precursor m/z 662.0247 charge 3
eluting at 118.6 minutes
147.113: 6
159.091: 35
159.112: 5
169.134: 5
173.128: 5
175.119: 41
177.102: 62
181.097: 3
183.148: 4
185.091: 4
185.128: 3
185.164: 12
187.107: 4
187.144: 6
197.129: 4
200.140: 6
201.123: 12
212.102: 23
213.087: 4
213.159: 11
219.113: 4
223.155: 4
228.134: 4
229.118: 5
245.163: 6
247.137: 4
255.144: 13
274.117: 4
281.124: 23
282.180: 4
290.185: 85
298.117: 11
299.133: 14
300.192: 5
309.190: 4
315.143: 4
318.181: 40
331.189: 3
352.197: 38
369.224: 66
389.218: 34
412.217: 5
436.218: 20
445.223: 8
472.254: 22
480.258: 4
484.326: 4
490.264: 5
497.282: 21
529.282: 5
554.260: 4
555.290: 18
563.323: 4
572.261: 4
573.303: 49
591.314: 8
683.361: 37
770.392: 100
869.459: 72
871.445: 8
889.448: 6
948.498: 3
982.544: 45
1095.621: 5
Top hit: [Carbamidomethyl]-FLATTPNSLLVSWQPPR [more likely than not]
Precursor neutral mass: 1983.052 Da
Interpreted peaks: 159.091 -> immonium W, 159.112 -> internal VS-CO, 173.128 -> internal SL-CO, 175.119 -> y1, 177.102 -> a1, 185.128 -> internal LA, 185.164 -> internal LV-CO, 187.107 -> internal VS, 201.123 -> internal SL, 212.102 -> internal PN, 213.159 -> internal LV, 255.144 -> y2-NH3, 274.117 -> internal SW, 281.124 -> internal PNS-H2O, 282.180 -> internal LVS-H2O, 290.185 -> a2, 299.133 -> internal PNS, 300.192 -> internal LVS, 315.143 -> internal WQ, 318.181 -> b2, 352.197 -> y3-NH3, 369.224 -> y3, 389.218 -> b3, 412.217 -> internal PNSL, 472.254 -> b4-H2O, 480.258 -> y4-NH3, 490.264 -> b4, 497.282 -> y4, 573.303 -> b5-H2O, 591.314 -> b5, 683.361 -> y5, 770.392 -> y6, 869.459 -> y7, 889.448 -> b8, 982.544 -> y8, 1095.621 -> y9

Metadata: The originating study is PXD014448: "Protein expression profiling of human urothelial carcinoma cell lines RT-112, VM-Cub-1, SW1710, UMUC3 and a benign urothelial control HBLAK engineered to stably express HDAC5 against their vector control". Sample origin: Homo sapiens. Recorded for this sample: strain: SW1710; material: cultured cells; genotype: HDAC5 overexpression (lentiviral); health: urothelial carcinoma; medium: DMEM GlutaMAX with 10% fetal calf serum. Digest: trypsin. Run on Q Exactive, fragmented with HCD.